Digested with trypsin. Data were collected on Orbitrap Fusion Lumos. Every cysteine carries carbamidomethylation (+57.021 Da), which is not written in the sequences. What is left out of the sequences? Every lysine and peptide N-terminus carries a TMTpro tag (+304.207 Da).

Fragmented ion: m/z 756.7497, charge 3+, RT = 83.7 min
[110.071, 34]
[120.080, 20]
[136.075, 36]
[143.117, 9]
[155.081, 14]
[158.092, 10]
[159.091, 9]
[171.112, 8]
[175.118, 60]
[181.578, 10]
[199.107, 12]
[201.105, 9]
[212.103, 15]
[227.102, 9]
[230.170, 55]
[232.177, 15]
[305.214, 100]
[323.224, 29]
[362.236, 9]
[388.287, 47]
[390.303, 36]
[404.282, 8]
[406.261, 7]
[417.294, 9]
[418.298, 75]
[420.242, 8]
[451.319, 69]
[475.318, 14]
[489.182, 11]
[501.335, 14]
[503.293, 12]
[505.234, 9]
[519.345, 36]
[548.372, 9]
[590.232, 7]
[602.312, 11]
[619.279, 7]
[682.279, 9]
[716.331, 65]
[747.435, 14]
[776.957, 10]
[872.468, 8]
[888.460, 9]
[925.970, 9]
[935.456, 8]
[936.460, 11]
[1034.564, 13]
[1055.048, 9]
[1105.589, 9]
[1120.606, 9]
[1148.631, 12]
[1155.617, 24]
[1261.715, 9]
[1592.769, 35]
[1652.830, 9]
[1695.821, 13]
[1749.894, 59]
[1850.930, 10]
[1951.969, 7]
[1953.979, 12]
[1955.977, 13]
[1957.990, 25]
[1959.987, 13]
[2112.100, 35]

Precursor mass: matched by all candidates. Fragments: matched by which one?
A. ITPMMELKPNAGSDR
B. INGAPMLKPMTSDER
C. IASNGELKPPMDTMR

A.

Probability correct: 0.99
Fragment matches:
| m/z | ion |
|---|---|
| 158.092 | y1-17 |
| 175.118 | y1 |
| 305.214 | cleaved tag |
| 390.303 | a1 |
| 418.298 | b1 |
| 489.182 | internal PMME |
| 501.335 | b2-18 |
| 505.234 | y5 |
| 519.345 | b2 |
| 619.279 | y6 |
| 716.331 | y7 |
| 747.435 | b4 |
| 776.957 | b8^2+ |
| 925.970 | y14^2+ |
| 1034.564 | internal PMMELK |
| 1120.606 | b7 |
| 1148.631 | y8 |
| 1261.715 | y9 |
| 1652.830 | y12 |
| 1749.894 | y13 |
| 1850.930 | y14 |